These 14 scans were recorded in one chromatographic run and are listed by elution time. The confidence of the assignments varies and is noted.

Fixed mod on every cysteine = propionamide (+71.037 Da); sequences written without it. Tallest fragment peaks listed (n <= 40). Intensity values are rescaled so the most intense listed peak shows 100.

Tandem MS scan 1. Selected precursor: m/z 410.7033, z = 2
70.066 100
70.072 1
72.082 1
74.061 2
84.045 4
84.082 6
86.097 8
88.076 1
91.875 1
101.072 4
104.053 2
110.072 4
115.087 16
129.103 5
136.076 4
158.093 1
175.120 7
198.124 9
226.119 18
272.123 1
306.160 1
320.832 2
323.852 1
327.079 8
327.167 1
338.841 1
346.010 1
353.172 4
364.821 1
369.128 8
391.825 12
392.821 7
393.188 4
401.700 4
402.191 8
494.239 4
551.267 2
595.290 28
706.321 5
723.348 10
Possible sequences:
1. PQTTSMR, 99%
Mods: none | Matched intensity: 70% | Backbone bonds with an ion: 6 of 6 | Stretches of unproven order: none
Assignments: 70.066 -> immonium P; 74.061 -> immonium T; 84.045 -> immonium Q-17; 101.072 -> immonium Q; 104.053 -> immonium M; 158.093 -> y1-17; 175.120 -> y1; 198.124 -> a2; 226.119 -> b2; 306.160 -> y2; 327.167 -> b3; 353.172 -> y6-18(2+); 393.188 -> y3; 401.700 -> precursor-18(2+); 402.191 -> precursor-17(2+); 494.239 -> y4; 595.290 -> y5; 706.321 -> y6-17; 723.348 -> y6

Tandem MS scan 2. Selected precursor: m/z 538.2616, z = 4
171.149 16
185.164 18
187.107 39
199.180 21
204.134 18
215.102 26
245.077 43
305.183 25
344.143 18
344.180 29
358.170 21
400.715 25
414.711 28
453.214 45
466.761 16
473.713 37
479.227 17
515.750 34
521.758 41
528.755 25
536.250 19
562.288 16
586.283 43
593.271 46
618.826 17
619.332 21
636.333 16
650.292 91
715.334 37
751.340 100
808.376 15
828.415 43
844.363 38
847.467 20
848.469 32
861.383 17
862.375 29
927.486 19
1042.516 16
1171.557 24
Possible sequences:
1. KHGCAFLVDEVQTGGGCTGK via the M+1 peak, 99%
Mods: only the fixed ones | Matched intensity: 63% | Backbone bonds with an ion: 12 of 19 | Stretches of unproven order: K1-F6, V11-Q12, G19-K20
Assignments: 187.107 -> y2-17; 204.134 -> y2; 215.102 -> internal VD; 245.077 -> internal DE; 305.183 -> y3; 344.143 -> internal VDE; 358.170 -> b6(2+); 414.711 -> b7(2+); 479.227 -> y4; 521.758 -> b9(2+); 536.250 -> y5; 586.283 -> b10(2+); 593.271 -> y6; 650.292 -> y7; 715.334 -> b6; 751.340 -> y8; 828.415 -> b7; 861.383 -> y9-18; 862.375 -> y9-17; 927.486 -> b8; 1042.516 -> b9; 1171.557 -> b10

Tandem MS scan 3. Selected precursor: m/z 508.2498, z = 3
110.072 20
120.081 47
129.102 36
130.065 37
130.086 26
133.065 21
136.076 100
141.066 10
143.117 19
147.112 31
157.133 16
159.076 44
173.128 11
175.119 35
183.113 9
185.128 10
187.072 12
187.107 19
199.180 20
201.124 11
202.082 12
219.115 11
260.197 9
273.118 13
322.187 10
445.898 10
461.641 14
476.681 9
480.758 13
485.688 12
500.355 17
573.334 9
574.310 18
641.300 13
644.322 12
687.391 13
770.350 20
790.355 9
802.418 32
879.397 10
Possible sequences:
1. DAYSGGAVN[Deamidated]LYHVR, 70%
Assignments: 110.072 -> immonium H; 136.076 -> immonium Y; 159.076 -> a2; 175.119 -> y1; 187.072 -> b2; 202.082 -> internal SGG; 273.118 -> internal SGGA; 574.310 -> y4; 687.391 -> y5; 802.418 -> y6

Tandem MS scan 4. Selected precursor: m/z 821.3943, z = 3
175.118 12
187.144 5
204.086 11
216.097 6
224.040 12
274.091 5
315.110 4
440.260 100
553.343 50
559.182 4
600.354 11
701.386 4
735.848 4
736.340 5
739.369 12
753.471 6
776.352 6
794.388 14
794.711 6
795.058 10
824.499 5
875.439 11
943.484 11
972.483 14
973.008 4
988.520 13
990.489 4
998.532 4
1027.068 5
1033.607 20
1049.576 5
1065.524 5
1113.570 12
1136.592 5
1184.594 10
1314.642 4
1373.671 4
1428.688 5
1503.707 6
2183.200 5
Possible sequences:
1. ASCDAGPMVASHQSPLVSPDPPAR via the M+1 peak, 55%
Assignments: 175.118 -> y1; 315.110 -> b3-18; 440.260 -> y4; 739.369 -> y7; 943.484 -> y18(2+)

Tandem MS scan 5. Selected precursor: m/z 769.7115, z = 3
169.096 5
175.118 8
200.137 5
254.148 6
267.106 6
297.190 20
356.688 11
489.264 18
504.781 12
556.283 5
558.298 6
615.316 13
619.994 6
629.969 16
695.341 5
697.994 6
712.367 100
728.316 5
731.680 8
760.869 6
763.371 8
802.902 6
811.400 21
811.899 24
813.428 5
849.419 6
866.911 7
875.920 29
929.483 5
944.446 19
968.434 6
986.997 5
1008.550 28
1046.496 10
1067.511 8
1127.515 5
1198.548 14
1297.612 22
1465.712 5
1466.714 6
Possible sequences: not identified

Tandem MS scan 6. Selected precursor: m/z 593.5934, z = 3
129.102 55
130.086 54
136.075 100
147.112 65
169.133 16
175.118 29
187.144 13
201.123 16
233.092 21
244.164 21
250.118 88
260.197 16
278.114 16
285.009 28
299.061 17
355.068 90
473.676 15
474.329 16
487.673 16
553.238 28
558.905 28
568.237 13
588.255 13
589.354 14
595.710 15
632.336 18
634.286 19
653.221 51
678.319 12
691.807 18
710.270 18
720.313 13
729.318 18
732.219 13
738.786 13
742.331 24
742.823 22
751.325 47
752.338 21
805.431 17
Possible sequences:
1. NYTDEAIETDDLTIK with a calcium ion in place of two protons (+37.947 Da) (unlocalised), 90%
Assignments: 129.102 -> y1-18; 130.086 -> y1-17; 136.075 -> immonium Y; 147.112 -> y1; 250.118 -> a2; 260.197 -> y2; 278.114 -> b2; 474.329 -> y4; 589.354 -> y5; 691.807 -> y12-18(2+); 732.219 -> b6; 742.331 -> y13-18(2+); 742.823 -> y13-17(2+); 751.325 -> y13(2+); 805.431 -> y7

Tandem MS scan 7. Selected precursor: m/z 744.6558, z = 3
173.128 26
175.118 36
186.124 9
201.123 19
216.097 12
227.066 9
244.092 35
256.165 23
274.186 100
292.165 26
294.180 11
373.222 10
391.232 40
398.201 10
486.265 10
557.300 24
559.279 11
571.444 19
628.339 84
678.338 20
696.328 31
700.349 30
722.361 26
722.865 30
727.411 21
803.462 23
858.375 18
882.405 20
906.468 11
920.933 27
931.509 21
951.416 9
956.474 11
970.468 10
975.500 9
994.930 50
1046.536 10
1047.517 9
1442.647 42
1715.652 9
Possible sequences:
1. DQSGEYECSALNDVAAPDVR plus a sodium ion in place of a proton (+21.982 Da), site not determined, 90%
Assignments: 175.118 -> y1; 216.097 -> a2; 227.066 -> b2-17; 244.092 -> b2; 274.186 -> y2; 486.265 -> y4; 557.300 -> y5; 628.339 -> y6; 727.411 -> y7; 951.416 -> y17(2+); 956.474 -> y9; 994.930 -> y18(2+)

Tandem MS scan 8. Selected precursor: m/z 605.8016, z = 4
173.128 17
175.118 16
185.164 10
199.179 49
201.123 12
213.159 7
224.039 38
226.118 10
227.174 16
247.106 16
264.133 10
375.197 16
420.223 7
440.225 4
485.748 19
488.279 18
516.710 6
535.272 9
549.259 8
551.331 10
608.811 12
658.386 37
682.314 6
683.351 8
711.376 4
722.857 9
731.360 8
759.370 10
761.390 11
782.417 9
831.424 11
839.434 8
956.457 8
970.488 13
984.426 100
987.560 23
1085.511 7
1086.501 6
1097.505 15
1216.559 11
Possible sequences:
1. KTGVGYPQ[Deamidated]LSAVMECADAAHGLK via the M+2 peak, 30%
2. KTGVGYPQLSAVMECADAAHGLK via the M+3 peak, 30%
The 1 Da shift has two readings: isotope or deamidation.
Assignments for the leading candidate: 711.376 -> y7; 722.857 -> b14-18(2+); 782.417 -> y8; 956.457 -> y9; 1085.511 -> y10; 1086.501 -> y21-17(2+); 1216.559 -> y11

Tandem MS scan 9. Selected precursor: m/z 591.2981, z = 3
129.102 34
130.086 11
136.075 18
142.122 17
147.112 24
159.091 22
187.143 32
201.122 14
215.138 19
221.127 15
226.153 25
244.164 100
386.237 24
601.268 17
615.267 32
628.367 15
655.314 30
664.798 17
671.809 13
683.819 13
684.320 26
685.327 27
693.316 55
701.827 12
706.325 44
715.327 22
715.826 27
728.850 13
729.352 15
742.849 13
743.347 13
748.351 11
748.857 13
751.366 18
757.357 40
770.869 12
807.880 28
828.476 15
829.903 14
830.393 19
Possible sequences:
1. ITFTPSSGIASEVTVPK and a calcium ion in place of two protons (+37.947 Da), position not fixed by the fragments, 40%
Assignments: 129.102 -> y1-18; 130.086 -> y1-17; 147.112 -> y1; 187.143 -> a2; 215.138 -> b2; 226.153 -> y2-18; 244.164 -> y2; 655.314 -> y13(2+); 829.903 -> y16(2+)

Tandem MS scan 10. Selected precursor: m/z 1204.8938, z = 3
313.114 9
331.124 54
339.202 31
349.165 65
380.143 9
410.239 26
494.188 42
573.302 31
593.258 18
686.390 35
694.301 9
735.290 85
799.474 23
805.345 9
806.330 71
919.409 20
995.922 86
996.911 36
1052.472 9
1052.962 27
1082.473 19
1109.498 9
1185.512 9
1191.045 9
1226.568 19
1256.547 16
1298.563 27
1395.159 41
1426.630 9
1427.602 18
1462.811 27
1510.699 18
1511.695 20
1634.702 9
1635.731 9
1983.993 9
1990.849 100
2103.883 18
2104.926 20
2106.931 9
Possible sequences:
1. NSEYVTEPIQAYIIPSGDAHQSEYIAPCDCR via the M+1 peak, 99%
Mods: only the fixed ones | Matched intensity: 73% | Backbone bonds with an ion: 15 of 30 | Stretches of unproven order: N1-E3, P8-I13, P15-D18, A19-H20, S22-E23, P27-D29, C30-R31
Assignments: 313.114 -> b3-18; 331.124 -> b3; 339.202 -> internal PIQ; 349.165 -> y2; 380.143 -> internal SEY; 410.239 -> internal PIQA; 494.188 -> b4; 573.302 -> internal PIQAY; 593.258 -> b5; 686.390 -> internal PIQAYI; 694.301 -> b6; 735.290 -> y5; 805.345 -> b7-18; 806.330 -> y6; 919.409 -> y7; 995.922 -> y17(2+); 1052.472 -> y18(2+); 1082.473 -> y8; 1298.563 -> y10; 1395.159 -> y24(2+); 1426.630 -> y11; 1634.702 -> y13; 1990.849 -> y17

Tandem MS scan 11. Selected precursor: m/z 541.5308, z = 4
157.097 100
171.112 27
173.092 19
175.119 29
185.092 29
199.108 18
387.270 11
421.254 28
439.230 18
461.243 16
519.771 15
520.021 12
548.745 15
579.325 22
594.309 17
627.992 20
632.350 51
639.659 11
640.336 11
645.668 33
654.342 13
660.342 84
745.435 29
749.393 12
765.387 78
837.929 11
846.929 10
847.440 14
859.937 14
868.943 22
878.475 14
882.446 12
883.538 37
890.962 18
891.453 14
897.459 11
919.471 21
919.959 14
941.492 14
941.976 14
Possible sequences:
1. SPPTSASVSTVIDGPTQILVR and a calcium ion in place of two protons (+37.947 Da), position not fixed by the fragments, 40%
Assignments: 157.097 -> a2; 175.119 -> y1; 185.092 -> b2; 387.270 -> y3; 519.771 -> y20(4+); 520.021 -> y20(4+) M+1; 847.440 -> y16(2+); 882.446 -> y17-17(2+); 883.538 -> y8; 890.962 -> y17(2+); 941.492 -> y18(2+)

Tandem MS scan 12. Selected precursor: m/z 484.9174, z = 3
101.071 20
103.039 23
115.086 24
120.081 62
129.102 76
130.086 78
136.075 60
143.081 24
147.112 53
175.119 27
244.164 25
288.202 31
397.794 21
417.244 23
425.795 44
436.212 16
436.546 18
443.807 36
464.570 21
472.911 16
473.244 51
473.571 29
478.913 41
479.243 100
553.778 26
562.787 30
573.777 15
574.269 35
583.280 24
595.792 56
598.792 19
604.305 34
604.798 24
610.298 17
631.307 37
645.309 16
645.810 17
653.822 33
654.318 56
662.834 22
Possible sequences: unassigned

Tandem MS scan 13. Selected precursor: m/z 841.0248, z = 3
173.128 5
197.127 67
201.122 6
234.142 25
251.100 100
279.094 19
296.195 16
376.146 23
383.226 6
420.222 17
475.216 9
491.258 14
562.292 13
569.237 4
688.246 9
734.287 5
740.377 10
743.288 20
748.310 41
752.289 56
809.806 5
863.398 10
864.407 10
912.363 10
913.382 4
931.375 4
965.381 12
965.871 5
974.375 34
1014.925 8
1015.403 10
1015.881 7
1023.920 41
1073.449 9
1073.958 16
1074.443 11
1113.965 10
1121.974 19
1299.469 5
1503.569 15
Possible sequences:
1. DYPVVSIEDPFDQDDWAAWSK + a potassium ion in place of a proton (+37.956 Da) (site open), 90%
Assignments: 173.128 -> internal SI-28; 197.127 -> internal PV; 201.122 -> internal SI; 234.142 -> y2; 251.100 -> a2; 279.094 -> b2; 296.195 -> internal PVV; 376.146 -> b3; 383.226 -> internal PVVS; 420.222 -> y3; 475.216 -> b4; 491.258 -> y4; 562.292 -> y5; 743.288 -> y12-18(2+); 752.289 -> y12(2+); 809.806 -> y13(2+); 863.398 -> y7; 864.407 -> y7 M+1; 965.381 -> y16-18(2+); 965.871 -> y16-17(2+); 974.375 -> y16(2+); 1014.925 -> y17-18(2+); 1015.403 -> y17-17(2+); 1023.920 -> y17(2+); 1073.449 -> y18(2+); 1073.958 -> y18(2+) M+1; 1121.974 -> y19(2+); 1503.569 -> y12

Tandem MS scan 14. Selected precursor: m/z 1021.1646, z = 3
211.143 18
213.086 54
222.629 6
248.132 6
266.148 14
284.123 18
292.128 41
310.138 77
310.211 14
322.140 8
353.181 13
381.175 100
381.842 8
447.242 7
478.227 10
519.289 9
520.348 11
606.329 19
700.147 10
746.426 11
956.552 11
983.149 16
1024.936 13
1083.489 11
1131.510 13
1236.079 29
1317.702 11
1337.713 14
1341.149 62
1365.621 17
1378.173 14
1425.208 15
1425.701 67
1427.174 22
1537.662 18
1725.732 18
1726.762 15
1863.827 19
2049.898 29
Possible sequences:
1. DPPAPLPLVIWHGMGDSCCNPLSMGAIK, 90%
Mods: only the fixed ones | Matched intensity: 65% | Backbone bonds with an ion: 11 of 27 | Stretches of unproven order: D1-P2, P7-I10, W11-H12, G13-M14, G15-D16, S17-L22, M24-K28
Assignments: 211.143 -> internal PL; 213.086 -> b2; 266.148 -> internal PPA; 292.128 -> b3-18; 310.138 -> b3; 310.211 -> internal PLV; 353.181 -> a4; 381.175 -> b4; 478.227 -> b5; 519.289 -> y5; 520.348 -> internal PLPLV; 606.329 -> y6; 746.426 -> internal PLVIWH; 1024.936 -> y18(2+); 1236.079 -> y22(2+); 1341.149 -> y24(2+); 1365.621 -> y12; 1425.208 -> y26(2+); 1537.662 -> y14; 1725.732 -> y16

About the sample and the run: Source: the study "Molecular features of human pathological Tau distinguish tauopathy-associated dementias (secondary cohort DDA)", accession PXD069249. Organism of origin: Homo sapiens. Recorded for this sample: material: brain tissue, Brodmann area 39; extract: sarkosyl-insoluble fraction; clinical group: Pick's disease. Proteins were subjected to digestion with trypsin. These are HCD spectra acquired on Q Exactive HF.